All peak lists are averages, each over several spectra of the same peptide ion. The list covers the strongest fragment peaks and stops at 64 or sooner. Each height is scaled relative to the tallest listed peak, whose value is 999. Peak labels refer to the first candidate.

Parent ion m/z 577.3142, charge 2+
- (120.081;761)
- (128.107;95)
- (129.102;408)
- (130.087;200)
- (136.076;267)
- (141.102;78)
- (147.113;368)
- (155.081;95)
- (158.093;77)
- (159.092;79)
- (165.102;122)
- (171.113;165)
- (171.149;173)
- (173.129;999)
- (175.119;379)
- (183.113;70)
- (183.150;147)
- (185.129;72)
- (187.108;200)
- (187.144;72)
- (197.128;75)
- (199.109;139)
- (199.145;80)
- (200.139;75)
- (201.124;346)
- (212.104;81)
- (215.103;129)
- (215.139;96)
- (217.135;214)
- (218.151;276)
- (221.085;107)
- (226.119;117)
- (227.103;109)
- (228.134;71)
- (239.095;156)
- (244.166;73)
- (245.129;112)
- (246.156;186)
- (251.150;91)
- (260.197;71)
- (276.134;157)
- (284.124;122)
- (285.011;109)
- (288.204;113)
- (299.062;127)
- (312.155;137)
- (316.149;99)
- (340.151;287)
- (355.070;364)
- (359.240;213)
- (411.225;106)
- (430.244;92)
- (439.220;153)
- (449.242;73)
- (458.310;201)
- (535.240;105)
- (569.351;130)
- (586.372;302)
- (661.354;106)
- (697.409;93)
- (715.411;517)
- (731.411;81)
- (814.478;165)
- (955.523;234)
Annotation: 175.119 (y1) | 246.156 (y2) | 359.240 (y3) | 458.310 (y4) | 586.372 (y5) | 715.411 (y6) | 814.478 (y7) | 340.151 (b3) | 439.220 (b4) | 158.093 (y1-17) | 697.409 (y6-18) | 312.155 (a3) | 411.225 (a4)
Top candidate: Q[Gln->pyro-Glu]EVVEQVIAR
Estimated confidence: secure, 99%
Competing matches: none in contention
Theoretical neutral mass: 1152.6139 Da
Intensity explained: 24%
Residues the ladder does not order: Q1-V3

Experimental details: Sample source (organism): Escherichia coli. Fragmented by HCD.